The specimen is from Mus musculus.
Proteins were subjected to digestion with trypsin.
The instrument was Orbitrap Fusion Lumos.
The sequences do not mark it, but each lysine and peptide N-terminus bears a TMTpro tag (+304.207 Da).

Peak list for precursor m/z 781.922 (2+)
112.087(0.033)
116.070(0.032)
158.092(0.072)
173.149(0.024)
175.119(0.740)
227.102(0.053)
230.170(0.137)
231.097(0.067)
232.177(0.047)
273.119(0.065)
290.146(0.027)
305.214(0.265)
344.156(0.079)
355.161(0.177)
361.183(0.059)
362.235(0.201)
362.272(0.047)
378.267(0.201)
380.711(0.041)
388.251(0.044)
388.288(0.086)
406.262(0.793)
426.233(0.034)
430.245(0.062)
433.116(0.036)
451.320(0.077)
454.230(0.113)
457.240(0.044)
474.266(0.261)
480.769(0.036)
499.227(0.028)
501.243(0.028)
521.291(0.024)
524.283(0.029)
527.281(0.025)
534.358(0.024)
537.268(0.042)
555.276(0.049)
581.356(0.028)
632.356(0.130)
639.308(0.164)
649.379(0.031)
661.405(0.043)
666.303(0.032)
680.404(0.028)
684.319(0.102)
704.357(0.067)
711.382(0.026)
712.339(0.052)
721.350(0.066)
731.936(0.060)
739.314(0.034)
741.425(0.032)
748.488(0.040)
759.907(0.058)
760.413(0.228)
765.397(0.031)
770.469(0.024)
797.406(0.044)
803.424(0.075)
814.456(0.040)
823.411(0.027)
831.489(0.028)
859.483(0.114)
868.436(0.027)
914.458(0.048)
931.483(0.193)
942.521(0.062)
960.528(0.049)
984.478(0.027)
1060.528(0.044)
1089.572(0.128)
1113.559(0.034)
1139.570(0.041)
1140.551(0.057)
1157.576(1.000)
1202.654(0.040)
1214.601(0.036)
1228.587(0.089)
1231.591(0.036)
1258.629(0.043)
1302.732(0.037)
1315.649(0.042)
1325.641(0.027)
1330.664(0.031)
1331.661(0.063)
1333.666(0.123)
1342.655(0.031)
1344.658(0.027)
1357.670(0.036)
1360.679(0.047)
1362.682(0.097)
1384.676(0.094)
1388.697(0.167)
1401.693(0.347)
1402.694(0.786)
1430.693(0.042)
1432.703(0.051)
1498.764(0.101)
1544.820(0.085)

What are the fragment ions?
112.087 immonium R-NH3, 158.092 y1-NH3, 175.119 y1, 227.102 internal-PE, 231.097 internal-TE, 273.119 y2-NH3, 290.146 y2, 305.214 cleaved tag, 344.156 y3-NH3, 355.161 internal-PEQ, 361.183 y3, 378.267 a1, 406.262 b1, 454.230 internal-PEQV, 457.240 y4-NH3, 474.266 y4, 555.276 internal-PEQVT, 632.356 b3, 684.319 internal-PEQVTE, 704.357 y6, 760.413 b4, 803.424 y7, 831.489 a5, 859.483 b5, 914.458 y8-NH3, 931.483 y8, 942.521 b6-H2O, 960.528 b6, 1060.528 y9, 1089.572 b7, 1139.570 y10-H2O, 1140.551 y10-NH3, 1157.576 y10, 1202.654 b8

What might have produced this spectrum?
TPEQVTEIAN(deam)R
Reliability: near certain

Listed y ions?
y1, y2, y3, y4, y6, y7, y8, y9 and y10.

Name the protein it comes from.
Mitochondrial import inner membrane translocase subunit TIM50 (Timm50, Q9D880), residues 33 to 43.